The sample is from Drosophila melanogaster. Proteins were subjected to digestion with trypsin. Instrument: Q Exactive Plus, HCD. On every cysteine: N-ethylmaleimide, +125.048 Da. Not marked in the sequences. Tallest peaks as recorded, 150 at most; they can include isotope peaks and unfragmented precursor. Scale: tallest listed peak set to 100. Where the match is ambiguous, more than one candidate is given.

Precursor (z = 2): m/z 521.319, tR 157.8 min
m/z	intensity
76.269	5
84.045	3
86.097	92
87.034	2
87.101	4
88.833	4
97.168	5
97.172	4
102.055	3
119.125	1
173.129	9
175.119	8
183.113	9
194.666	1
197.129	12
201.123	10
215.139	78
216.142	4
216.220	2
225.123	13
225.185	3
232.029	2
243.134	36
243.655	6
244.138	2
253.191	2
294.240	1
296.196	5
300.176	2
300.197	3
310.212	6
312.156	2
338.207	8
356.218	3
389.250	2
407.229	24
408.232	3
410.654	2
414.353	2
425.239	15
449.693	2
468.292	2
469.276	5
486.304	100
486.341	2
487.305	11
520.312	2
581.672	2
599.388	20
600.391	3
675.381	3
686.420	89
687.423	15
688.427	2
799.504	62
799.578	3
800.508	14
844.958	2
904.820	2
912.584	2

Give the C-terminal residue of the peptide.
R (arginine).

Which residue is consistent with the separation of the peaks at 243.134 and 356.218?
That is a gap of 113.084, so it matches leucine or isoleucine (L/I) (residue mass 113.084).

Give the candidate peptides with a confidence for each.
#1 EIISLPTLR, probability 0.99

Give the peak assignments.
imm. E-H2O 84.05; imm. L/I 86.10; imm. L/I M+1 87.10; a1 102.06; int IS-CO 173.13; y1 175.12; int IS-H2O 183.11; int IS 201.12; a2 215.14; a2 M+1 216.14; b2-H2O 225.12; b2 243.13; y4²⁺ 243.66; b2 M+1 244.14; y5²⁺ 300.20; b3-H2O 338.21; b3 356.22; y3 389.25; b4-H2O 425.24; y4-H2O 468.29; y4-NH3 469.28; y4 486.30; y4 M+1 487.31; y5 599.39; y5 M+1 600.39; y6 686.42; y6 M+1 687.42; y6 M+2 688.43; y7 799.50; y7 M+1 800.51; y8 912.58

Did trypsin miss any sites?
None.

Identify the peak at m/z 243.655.
That's y4²⁺ at m/z 243.655, in other words the last 4 residues (PTLR), charge 2+.